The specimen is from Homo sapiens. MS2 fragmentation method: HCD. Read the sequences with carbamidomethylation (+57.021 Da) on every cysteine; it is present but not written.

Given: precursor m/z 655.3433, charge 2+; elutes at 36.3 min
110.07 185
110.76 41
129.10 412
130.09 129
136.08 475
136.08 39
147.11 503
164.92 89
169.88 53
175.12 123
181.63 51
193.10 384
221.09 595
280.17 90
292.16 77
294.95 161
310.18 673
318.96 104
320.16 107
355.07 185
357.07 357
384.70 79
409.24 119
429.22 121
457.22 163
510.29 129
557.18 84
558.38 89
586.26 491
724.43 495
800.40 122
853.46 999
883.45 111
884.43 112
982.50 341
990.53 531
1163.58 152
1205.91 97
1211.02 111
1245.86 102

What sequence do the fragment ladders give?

The precursor, m/z 655.3433 with charge state 2+, has neutral mass 1308.672 Da.

Here is the y series, read from the C-terminus and starting from water plus a proton (19.018):
y1 147.11: +128.09 = K
y2 310.18: +163.07 = Y
y3 409.24: +99.06 = V
y4 510.29: +101.05 = T
y6 724.43: +214.14 = a gap that fits L/I + T (order open)
y7 853.46: +129.03 = E
y8 990.53: +137.07 = H
Spacing between the final y ion and MH+: 319.15 = a gap that fits R + Y (order open)

Stepping through the b ions from the N-terminus, beginning from a proton (1.007):
b2 221.09: +220.08 = a gap that fits G + Y (order open)
b3 320.16: +99.07 = V
b4 457.22: +137.06 = H
b5 586.26: +129.04 = E
b7 800.40: +214.14 = a gap that fits L/I + T (order open)
b ion 1163.58: +363.18 = a stretch of undetermined residues
Last b ion to whole peptide (MH+, less water): 128.09 = K

Result: [220.08 Da]VHE[214.14 Da]TVYK, incomplete where a mass is shown.

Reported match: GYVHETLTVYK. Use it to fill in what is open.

220.08: GY, 220.085 by calculation
214.14: TL, 214.132 by calculation
The peptide's calculated mass is 1308.671 Da.

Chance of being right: 99%
Matched peaks: 110.07 (immonium H) | 129.10 (y1-H2O) | 130.09 (y1-NH3) | 136.08 (immonium Y) | 147.11 (y1) | 193.10 (a2) | 221.09 (b2) | 292.16 (a3) | 310.18 (y2) | 320.16 (b3) | 409.24 (y3) | 457.22 (b4) | 510.29 (y4) | 586.26 (b5) | 724.43 (y6) | 800.40 (b7) | 853.46 (y7) | 883.45 (b8-H2O) | 982.50 (b9-H2O) | 990.53 (y8) | 1163.58 (b10)